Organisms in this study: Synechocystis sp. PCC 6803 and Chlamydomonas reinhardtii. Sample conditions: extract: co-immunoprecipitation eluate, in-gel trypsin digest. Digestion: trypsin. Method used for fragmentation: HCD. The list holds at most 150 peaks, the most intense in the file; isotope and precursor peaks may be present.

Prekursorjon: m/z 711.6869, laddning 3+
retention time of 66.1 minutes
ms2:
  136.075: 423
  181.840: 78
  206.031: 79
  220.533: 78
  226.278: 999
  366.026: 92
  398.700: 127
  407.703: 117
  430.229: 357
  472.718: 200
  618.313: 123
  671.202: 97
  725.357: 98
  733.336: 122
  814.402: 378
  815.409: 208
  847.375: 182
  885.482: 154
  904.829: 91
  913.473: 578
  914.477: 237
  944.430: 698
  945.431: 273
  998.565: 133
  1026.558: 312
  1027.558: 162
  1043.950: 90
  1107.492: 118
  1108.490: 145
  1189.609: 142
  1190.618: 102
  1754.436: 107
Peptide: ERAEGISAVLYPNDSTPEGK - 90%
PTMs: none
Mass error: +0.1 ppm
Matched intensity: 76%
Bond coverage: 8 of 19
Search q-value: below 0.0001
Protein: Alpha-1,4 glucan phosphorylase (PHOA, Q2VA40)
Protein's organism: Chlamydomonas reinhardtii
Peak labels:
y_9: 944.43
b_9: 913.47
Y immonium: 136.08
b_8: 814.40
y_4: 430.23
b_10: 1026.56
y_9 iso1: 945.43
b_9 iso1: 914.48
b_8 iso1: 815.41
y_9^2+: 472.72
y_8: 847.38
b_10 iso1: 1027.56
a_9: 885.48
y_10 iso1: 1108.49
b_11: 1189.61
a_10: 998.57
b_8-H2O^2+: 398.70
y_6: 618.31
y_7: 733.34
y_10: 1107.49
b_8^2+: 407.70
b_11 iso1: 1190.62
b_7-H2O: 725.36